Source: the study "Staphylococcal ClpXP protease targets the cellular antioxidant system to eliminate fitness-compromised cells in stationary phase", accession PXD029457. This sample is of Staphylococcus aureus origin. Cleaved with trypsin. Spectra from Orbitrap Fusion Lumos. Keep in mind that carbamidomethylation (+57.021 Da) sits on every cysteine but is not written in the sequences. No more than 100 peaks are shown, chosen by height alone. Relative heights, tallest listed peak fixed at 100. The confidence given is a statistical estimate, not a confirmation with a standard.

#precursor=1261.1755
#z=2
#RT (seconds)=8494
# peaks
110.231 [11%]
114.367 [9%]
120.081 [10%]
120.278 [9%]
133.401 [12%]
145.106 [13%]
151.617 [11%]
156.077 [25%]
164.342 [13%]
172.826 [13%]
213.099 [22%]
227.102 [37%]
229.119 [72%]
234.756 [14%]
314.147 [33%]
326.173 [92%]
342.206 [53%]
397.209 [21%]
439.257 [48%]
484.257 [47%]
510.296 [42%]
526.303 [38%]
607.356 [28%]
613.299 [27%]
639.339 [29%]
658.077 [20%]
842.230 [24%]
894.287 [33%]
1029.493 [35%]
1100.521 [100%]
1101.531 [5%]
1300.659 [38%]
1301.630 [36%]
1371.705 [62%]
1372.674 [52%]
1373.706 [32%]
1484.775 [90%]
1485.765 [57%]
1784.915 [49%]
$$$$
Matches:
#1 VEIAPEVLSVIASIATSEVEGITGH | 99%
Monoisotopic mass: 2520.3323 Da
Error: +1.6 ppm
Matched intensity: 64%
Bonds covered: 14 of 24
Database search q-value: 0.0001
Specificity: one end was not made by the enzyme
Order not shown by the fragments: V1-E2, A4-P5, V7-V10, S13-I14, T16-V19, G21-I22
Labelled peaks: 156.077: y_1, 213.099: y_2, 314.147: y_3, 484.257: y_5, 613.299: y_6, 1029.493: y_10, 1100.521: y_11, 1300.659: y_13, 1371.705: y_14, 1484.775: y_15, 229.119: b_2, 342.206: b_3, 510.296: b_5, 639.339: b_6, 227.102: int PE, 326.173: int PEV, 397.209: int APEV, 439.257: int PEVL, 1101.531: y_11 13C